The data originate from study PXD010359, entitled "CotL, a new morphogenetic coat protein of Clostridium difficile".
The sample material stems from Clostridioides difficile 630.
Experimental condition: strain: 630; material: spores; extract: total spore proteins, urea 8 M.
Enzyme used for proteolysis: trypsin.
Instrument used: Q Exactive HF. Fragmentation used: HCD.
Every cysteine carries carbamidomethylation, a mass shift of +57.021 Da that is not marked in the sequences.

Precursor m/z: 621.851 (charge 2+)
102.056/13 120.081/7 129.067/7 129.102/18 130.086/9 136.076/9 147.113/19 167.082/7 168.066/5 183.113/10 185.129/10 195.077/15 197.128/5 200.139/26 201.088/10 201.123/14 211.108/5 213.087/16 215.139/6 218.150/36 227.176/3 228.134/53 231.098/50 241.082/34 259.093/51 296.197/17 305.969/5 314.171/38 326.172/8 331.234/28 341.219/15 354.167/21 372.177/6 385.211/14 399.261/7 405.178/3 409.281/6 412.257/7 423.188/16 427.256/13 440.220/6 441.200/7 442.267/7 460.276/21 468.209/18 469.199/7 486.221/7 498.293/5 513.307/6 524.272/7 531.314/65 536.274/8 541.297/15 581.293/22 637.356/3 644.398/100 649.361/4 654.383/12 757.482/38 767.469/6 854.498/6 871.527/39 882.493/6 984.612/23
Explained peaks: 102.056 (a1); 129.102 (y1-18); 130.086 (y1-17); 147.113 (y1); 185.129 (int. LA); 200.139 (y2-18); 201.088 (int. AE); 201.123 (y2-17); 218.150 (y2); 227.176 (int. IL); 228.134 (int. LN); 231.098 (a2); 241.082 (b2-18); 259.093 (b2); 314.171 (int. LAE); 331.234 (y3); 341.219 (int. LNI); 354.167 (b3-18); 372.177 (b3); 385.211 (int. AEIA); 412.257 (int. NILA); 427.256 (y8-18^2+); 442.267 (y4-18); 460.276 (y4); 468.209 (b4-18); 486.221 (b4); 513.307 (y5-18); 531.314 (y5); 581.293 (b5-18); 644.398 (y6); 757.482 (y7); 854.498 (y8-17); 871.527 (y8); 984.612 (y9)
Best hit: EELNILAEIAK, very strong
Chemical formula: C55H95N13O19; Bond coverage: 9 of 10